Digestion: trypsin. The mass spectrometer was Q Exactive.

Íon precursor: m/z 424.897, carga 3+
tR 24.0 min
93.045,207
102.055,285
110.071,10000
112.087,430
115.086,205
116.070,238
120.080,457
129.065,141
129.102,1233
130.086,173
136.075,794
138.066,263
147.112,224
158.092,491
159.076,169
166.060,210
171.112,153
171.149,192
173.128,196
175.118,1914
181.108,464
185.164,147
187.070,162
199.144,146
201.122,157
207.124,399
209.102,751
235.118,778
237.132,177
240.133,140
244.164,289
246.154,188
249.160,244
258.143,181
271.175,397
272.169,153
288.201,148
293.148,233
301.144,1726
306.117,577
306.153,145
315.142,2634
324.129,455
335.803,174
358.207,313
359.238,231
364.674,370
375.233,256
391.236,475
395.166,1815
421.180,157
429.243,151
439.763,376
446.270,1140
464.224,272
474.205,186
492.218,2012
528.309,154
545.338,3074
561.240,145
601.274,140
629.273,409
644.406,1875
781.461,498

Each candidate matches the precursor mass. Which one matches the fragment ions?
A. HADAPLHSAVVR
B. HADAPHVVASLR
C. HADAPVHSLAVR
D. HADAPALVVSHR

It's B: HADAPHVVASLR. The counts of b and y ions that match are 8 for A, 16 for B, 10 for C and 8 for D.

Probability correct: 0.99
Assignments: immonium H at 110.07, y5 at 545.34, b6^2 at 315.14, b5 at 492.22, y1 at 175.12, y6 at 644.41, b4 at 395.17, y4 at 446.27, internal-PH at 235.12, b2 at 209.10, b3-18 at 306.12, y7 at 781.46, y1-17 at 158.09, y7^2 at 391.24, a2 at 181.11, b3 at 324.13, immonium R-17 at 112.09, b6 at 629.27, internal-PH-28 at 207.12, y2-17 at 271.18, y8^2 at 439.76, b7^2 at 364.67, y3-17 at 358.21, a5 at 464.22, y3 at 375.23, internal-SL-28 at 173.13, internal-VV-28 at 171.15, b5-18 at 474.21, internal-VAS at 258.14, internal-HV at 237.13, internal-AS at 159.08, internal-AD at 187.07, internal-SL at 201.12, internal-DAPH at 421.18, y5-17 at 528.31, internal-VA at 171.11, y4-17 at 429.24, y2 at 288.20, internal-VV at 199.14, internal-APH at 306.15, internal-VAS-18 at 240.13